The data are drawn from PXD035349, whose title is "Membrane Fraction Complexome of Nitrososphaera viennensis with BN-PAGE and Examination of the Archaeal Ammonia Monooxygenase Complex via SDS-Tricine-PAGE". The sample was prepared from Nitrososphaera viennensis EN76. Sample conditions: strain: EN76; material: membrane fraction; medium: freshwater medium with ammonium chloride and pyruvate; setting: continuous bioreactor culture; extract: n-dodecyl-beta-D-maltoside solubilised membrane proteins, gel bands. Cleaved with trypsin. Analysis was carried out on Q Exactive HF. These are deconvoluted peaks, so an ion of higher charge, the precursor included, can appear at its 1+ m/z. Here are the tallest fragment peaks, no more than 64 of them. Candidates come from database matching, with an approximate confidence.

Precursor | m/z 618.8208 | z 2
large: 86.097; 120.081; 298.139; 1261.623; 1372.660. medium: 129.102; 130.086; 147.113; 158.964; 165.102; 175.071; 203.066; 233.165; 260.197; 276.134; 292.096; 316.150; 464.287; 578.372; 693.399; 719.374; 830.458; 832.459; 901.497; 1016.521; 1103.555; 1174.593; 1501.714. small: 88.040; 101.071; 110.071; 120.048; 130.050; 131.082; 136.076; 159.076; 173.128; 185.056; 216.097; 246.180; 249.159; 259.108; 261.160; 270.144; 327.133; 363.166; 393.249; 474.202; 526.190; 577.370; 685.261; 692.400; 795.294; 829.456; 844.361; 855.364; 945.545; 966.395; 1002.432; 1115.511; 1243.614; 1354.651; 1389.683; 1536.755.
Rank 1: SGM(+15.99)LIYYFVK
Estimated confidence: 99%
Mods: oxidation on M3 | Molecular formula: C60H89N11O15S | Monoisotopic mass: 1235.6260 Da | Precursor error: +0.8 ppm | Explained intensity: 35% | Bonds covered: 6 of 9 | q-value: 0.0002 | Protein's organism: Nitrososphaera viennensis | Neutral mass: 1235.627 Da | Residues the ladder does not order: S1-M3
Peak assignments:
86.10 Imm-L/I
120.08 Imm-F
147.11 y1
129.10 y1-H2O
130.09 y1-NH3
719.37 y5
292.10 b3
832.46 y6
945.55 y7
136.08 Imm-Y
393.25 y3
246.18 y2
474.20 int YYF